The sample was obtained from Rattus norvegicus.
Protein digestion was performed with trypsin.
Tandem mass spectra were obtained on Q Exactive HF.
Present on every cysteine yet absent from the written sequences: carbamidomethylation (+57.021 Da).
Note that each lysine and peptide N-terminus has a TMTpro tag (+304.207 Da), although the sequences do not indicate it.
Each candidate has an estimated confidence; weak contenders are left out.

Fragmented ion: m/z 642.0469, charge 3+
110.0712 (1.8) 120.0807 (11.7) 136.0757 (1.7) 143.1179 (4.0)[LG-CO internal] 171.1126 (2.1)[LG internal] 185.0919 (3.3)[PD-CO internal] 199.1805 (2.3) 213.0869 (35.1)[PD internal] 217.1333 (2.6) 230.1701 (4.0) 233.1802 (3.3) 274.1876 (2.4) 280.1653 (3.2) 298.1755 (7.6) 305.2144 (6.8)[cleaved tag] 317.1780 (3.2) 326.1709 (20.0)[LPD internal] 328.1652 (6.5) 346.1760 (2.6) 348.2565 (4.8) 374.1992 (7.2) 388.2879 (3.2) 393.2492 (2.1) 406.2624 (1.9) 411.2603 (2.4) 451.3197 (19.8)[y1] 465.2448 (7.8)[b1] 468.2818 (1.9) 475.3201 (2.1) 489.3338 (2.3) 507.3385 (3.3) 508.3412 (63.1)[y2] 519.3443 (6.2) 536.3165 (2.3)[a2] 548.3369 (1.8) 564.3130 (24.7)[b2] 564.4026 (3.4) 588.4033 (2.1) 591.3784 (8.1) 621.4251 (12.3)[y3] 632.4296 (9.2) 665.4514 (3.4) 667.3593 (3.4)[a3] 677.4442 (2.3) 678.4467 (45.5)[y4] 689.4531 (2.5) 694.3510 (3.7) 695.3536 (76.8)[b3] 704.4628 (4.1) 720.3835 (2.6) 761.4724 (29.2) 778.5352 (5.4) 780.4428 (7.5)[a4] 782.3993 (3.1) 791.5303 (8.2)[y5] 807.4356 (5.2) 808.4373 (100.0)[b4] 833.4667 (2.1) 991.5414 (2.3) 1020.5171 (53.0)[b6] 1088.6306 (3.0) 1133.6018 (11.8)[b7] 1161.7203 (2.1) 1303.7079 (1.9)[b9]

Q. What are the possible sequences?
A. CVMLPDLLGLGK
Probability: 0.99
Alternative assignments: none

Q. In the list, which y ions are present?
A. y1, y2, y3, y4 and y5.

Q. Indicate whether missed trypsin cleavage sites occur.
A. No, none.